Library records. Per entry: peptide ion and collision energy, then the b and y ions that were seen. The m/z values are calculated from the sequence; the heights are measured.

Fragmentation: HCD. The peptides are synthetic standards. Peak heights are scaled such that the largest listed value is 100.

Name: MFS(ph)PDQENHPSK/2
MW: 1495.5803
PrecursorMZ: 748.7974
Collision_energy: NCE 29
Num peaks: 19
147.113 9 y_1
234.145 7 y_2
279.116 22 b_2
331.198 76 y_3
420.204 13 y_7(2+)
446.115 46 b_3
468.257 12 y_4
477.717 4 y_8(2+)
526.244 55 y_9(2+)
582.299 11 y_5
609.743 19 y_10(2+)
658.194 6 b_5
683.277 6 y_11(2+)
711.342 16 y_6
839.401 60 y_7
954.428 12 y_8
1051.480 100 y_9
1166.397 11 b_9
1218.479 8 y_10

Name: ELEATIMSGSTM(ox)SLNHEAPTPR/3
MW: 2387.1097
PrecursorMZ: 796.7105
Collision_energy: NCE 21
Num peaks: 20
243.134 7 b_2
372.177 5 b_3
443.214 4 b_4
470.272 2 y_4
541.309 2 y_5
544.261 8 b_5
561.289 2 y_10(2+)
634.806 2 y_11(2+)
657.345 6 b_6
685.330 4 y_12(2+)
728.846 7 y_13(2+)
757.357 35 y_14(2+)
788.386 4 b_7
800.873 53 y_15(2+)
866.393 100 y_16(2+)
875.418 2 b_8
922.935 42 y_17(2+)
973.459 36 y_18(2+)
1008.977 21 y_19(2+)
1073.499 18 y_20(2+)

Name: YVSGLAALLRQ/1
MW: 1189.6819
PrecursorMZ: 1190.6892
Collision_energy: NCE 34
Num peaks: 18
147.076 9 y_1
263.139 16 b_2
303.178 24 y_2
350.171 7 b_3
407.193 14 b_4
416.262 20 y_3
520.277 21 b_5
529.346 15 y_4
591.314 48 b_6
600.383 20 y_5
662.351 81 b_7
671.420 11 y_6
775.435 43 b_8
784.504 7 y_7
841.525 18 y_8
888.519 11 b_9
928.557 8 y_9
1044.620 100 b_10